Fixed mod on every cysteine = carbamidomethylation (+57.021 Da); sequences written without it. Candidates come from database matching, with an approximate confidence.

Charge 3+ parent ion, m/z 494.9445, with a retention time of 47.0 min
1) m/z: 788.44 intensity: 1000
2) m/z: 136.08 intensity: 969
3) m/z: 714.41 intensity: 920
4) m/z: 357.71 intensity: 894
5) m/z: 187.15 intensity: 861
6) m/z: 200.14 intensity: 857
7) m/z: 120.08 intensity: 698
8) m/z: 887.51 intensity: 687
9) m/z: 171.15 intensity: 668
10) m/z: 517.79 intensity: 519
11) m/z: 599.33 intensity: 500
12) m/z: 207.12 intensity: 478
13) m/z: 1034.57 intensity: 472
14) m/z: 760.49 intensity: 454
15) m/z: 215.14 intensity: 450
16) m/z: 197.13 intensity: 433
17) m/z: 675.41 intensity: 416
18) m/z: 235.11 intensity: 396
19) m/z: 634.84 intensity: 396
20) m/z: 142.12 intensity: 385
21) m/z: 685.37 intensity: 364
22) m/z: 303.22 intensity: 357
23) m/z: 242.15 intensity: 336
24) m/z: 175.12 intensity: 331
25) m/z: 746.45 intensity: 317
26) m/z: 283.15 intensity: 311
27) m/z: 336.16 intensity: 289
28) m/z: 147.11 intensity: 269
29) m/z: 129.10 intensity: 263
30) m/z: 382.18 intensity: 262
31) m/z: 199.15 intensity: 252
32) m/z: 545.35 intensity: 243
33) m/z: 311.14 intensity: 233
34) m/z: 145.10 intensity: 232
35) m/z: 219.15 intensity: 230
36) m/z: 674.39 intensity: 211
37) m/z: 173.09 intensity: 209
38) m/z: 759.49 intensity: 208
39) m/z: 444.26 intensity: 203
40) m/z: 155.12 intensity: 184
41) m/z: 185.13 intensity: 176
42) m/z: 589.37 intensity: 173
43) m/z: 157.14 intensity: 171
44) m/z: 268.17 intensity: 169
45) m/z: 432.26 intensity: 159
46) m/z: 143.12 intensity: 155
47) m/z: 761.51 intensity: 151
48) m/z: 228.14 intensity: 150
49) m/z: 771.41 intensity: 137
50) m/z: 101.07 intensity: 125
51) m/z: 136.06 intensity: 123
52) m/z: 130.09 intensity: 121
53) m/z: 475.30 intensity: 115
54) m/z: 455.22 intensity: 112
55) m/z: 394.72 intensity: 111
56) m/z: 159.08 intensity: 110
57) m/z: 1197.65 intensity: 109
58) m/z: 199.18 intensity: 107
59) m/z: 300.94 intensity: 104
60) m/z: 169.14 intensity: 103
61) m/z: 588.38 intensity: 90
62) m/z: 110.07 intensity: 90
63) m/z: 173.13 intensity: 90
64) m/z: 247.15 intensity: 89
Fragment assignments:
120.08 → Imm-F
136.08 → Imm-Y
145.10 → int TA-CO
173.09 → int TA
175.12 → y1
187.15 → a2
197.13 → b2-H2O
207.12 → int AY-CO
215.14 → b2
219.15 → int FV-CO
235.11 → int AY
247.15 → int FV
268.17 → b3-H2O
283.15 → int YF-CO
303.22 → y2
311.14 → int YF
336.16 → int TAY
382.18 → int AYF
394.72 → y6(2+)
432.26 → y3
444.26 → y7(2+)
517.79 → y8(2+)
545.35 → y4
599.33 → y9(2+)
634.84 → y10(2+)
674.39 → y5
685.37 → y11(2+)
771.41 → y6-NH3
788.44 → y6
887.51 → y7
1034.57 → y8
1197.65 → y9
Interpretation: ITAYFVNEIEKR (prob. 99%)
Mass error: +16.1 ppm | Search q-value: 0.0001 | Stretches of unproven order: none
Further peaks fit a co-eluting peptide: GALASLASVAK, 2+, precursor 494.30. Ions: y1 147.11, b3 242.15, y5 475.30, y6 588.38, y7 675.41, y8 746.45

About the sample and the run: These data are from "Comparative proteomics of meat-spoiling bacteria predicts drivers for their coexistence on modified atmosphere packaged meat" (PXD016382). Digestion of the proteins employed trypsin. Instrument: Q Exactive HF-X; fragmentation: HCD.